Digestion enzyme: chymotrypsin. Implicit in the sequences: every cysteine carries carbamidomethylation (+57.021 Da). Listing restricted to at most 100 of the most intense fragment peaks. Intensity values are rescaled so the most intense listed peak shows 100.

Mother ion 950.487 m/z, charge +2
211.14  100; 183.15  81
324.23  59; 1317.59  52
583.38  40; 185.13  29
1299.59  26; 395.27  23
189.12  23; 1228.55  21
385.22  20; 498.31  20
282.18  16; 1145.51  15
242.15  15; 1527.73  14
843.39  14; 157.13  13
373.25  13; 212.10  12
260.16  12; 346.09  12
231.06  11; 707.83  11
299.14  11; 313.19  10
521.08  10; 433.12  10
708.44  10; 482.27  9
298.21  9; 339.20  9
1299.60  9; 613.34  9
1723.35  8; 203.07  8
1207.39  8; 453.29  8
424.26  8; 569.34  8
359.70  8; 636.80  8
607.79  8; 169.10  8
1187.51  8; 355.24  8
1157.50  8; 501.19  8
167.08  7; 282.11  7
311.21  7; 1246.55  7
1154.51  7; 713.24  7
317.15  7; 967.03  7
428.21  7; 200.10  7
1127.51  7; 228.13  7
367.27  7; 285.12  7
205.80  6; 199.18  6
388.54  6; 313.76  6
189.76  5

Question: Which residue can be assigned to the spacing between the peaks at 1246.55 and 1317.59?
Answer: Delta = 71.04; match: alanine (A) (residue mass 71.04).

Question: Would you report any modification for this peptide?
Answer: Negative.

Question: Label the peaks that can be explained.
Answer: 169.10 is b2-NH3+ | 189.12 is y2+ | 242.15 is y3-H2O+ | 260.16 is y3+ | 282.18 is int(API) | 298.21 is int(ILA) | 299.14 is int(SQT-H2O) | 313.19 is int(QAI) | 317.15 is int(SQT) | 324.23 is int(PIL) | 346.09 is int(DDD) | 355.24 is y4-H2O+ | 373.25 is y4+ | 385.22 is b4+ | 395.27 is int(APIL) | 433.12 is int(DDDS) | 498.31 is b5+ | 583.38 is y6+ | 613.34 is b6+ | 707.83 is b14++ | 843.39 is b8+ | 1145.51 is b11+ | 1228.55 is b12-H2O+ | 1246.55 is b12+ | 1299.59 is b13-H2O+ | 1317.59 is b13+ | 1527.73 is b15+

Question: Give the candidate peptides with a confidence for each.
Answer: GKQAIDDDSSQTAPILAGL (prob. 0.99)